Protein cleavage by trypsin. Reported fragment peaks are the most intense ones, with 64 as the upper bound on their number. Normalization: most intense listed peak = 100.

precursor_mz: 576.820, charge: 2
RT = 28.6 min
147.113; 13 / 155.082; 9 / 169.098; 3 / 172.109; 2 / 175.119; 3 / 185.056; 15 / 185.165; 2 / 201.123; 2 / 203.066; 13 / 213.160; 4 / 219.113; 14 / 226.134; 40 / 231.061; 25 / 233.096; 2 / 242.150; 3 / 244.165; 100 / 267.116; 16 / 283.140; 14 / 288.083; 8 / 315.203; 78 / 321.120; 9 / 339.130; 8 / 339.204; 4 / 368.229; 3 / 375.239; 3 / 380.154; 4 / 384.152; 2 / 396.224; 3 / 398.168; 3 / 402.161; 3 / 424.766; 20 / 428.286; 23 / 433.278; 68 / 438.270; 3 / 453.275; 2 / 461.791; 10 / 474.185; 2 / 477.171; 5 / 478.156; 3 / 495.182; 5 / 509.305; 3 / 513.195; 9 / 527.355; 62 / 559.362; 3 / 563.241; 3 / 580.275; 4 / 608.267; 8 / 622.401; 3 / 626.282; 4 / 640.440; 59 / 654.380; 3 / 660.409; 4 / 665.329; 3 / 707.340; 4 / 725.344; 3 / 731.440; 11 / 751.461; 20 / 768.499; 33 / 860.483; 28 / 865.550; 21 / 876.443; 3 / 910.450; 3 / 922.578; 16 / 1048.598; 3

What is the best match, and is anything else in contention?
* DDGPQIVIAPK (0.99)

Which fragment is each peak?
| m/z | ion |
|---|---|
| 147.113 | y1 |
| 155.082 | int(GP) |
| 169.098 | int(AP) |
| 185.165 | int(IV-CO) |
| 203.066 | a2 |
| 213.160 | int(IV) |
| 231.061 | b2 |
| 242.150 | int(QI) |
| 244.165 | y2 |
| 283.140 | int(GPQ) |
| 288.083 | b3 |
| 315.203 | y3 |
| 339.204 | int(PQI) |
| 396.224 | int(GPQI) |
| 398.168 | int(DGPQ) |
| 424.766 | y8-NH3++ |
| 428.286 | y4 |
| 433.278 | y8++ |
| 438.270 | int(PQIV) |
| 453.275 | y9-NH3++ |
| 461.791 | y9++ |
| 495.182 | b5-H2O |
| 513.195 | b5 |
| 527.355 | y5 |
| 608.267 | b6-H2O |
| 626.282 | b6 |
| 640.440 | y6 |
| 707.340 | b7-H2O |
| 725.344 | b7 |
| 768.499 | y7 |
| 865.550 | y8 |
| 922.578 | y9 |